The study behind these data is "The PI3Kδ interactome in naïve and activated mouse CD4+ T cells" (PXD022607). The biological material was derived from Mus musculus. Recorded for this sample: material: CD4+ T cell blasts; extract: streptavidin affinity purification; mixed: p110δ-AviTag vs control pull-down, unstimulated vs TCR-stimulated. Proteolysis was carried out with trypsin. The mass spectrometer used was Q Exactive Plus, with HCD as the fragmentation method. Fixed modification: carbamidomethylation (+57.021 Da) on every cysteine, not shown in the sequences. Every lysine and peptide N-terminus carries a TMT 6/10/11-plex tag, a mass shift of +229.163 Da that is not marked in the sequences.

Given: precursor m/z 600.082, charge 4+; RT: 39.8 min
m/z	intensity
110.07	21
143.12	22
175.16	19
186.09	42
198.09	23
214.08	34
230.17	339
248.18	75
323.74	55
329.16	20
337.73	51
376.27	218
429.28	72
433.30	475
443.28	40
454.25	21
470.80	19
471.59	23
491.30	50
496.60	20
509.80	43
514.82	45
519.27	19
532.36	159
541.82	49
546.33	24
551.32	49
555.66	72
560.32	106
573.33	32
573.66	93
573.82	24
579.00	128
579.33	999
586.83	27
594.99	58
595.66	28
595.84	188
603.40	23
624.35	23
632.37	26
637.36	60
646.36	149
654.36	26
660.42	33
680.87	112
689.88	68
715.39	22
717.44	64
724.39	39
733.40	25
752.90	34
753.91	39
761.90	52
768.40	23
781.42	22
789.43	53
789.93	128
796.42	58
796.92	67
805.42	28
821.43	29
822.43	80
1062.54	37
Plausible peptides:
1. KEGTGSTATSSGSAGGAVGK (0.99)
Modified residues: only the fixed ones
Elemental formula: C91[13C]12H176N25[15N]3O36
Calculated monoisotopic mass: 2396.3116 Da
Share of listed intensity explained: 48%
Backbone bonds with an ion: 14 of 19
Observed mass: 2396.299 Da
Order taken from the database: K1-S6
What each peak is:
186.09: internal AGG
230.17: intact tag
376.27: y1
433.30: y2
509.80: b6(2+)
532.36: y3
551.32: b7-18(2+)
560.32: b7(2+)
586.83: b8-18(2+)
595.84: b8(2+)
603.40: y4
637.36: b9-18(2+)
646.36: b9(2+)
660.42: y5
680.87: b10-18(2+)
689.88: b10(2+)
717.44: y6
724.39: b11-18(2+)
733.40: b11(2+)
752.90: b12-18(2+)
761.90: b12(2+)
796.42: b13-18(2+)
796.92: b13-18(2+)+i
805.42: b13(2+)